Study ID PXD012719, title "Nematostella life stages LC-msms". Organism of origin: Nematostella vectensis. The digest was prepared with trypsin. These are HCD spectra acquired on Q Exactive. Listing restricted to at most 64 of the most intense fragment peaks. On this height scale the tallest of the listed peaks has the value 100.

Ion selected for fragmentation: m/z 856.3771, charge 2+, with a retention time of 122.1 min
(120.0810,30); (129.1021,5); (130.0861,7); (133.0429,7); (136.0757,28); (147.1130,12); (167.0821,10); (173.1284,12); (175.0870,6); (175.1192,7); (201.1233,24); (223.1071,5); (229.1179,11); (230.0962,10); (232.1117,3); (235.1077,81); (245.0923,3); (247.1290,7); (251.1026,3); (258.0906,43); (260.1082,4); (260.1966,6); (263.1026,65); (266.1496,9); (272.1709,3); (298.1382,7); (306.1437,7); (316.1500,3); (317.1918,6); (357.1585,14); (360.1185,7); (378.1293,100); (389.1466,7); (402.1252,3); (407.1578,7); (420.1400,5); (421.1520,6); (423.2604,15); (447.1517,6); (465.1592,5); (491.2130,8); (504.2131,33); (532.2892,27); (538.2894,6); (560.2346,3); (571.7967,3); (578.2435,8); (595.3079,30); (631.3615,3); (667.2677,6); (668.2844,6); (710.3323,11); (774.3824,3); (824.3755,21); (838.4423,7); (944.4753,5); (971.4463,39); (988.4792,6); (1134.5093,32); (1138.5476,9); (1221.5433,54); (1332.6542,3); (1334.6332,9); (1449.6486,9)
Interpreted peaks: 147.1130 -> y1; 260.1966 -> y2; 423.2604 -> y3; 538.2894 -> y4; 595.3079 -> y5; 710.3323 -> y6; 824.3755 -> y7; 971.4463 -> y8; 1134.5093 -> y9; 1221.5433 -> y10; 1334.6332 -> y11; 1449.6486 -> y12; 263.1026 -> b2; 378.1293 -> b3; 491.2130 -> b4; 578.2435 -> b5; 129.1021 -> y1-H2O; 130.0861 -> y1-NH3; 245.0923 -> b2-H2O; 360.1185 -> b3-H2O; 560.2346 -> b5-H2O; 235.1077 -> a2; 173.1284 -> int. LS-CO; 201.1233 -> int. LS; 223.1071 -> int. SY-CO; 229.1179 -> int. DL; 251.1026 -> int. SY; 298.1382 -> int. DLS-H2O; 316.1500 -> int. DLS; 402.1252 -> int. NDGD; 120.0810 -> Imm-F; 136.0757 -> Imm-Y
Proposed sequence: DFDLSYFNDGDYIK (99%)
Modified residues: none | Chemical formula: C79H106N16O27 | Theoretical neutral mass: 1710.7413 Da | Intensity explained: 70% | Protein match: Alpha-1,4 glucan phosphorylase (NEMVEDRAFT_v1g246875, A7SR65) | Position in protein: 256-269 | Taxon: Nematostella vectensis | Precursor neutral mass: 1710.740 Da | Residues the ladder does not order: D1-F2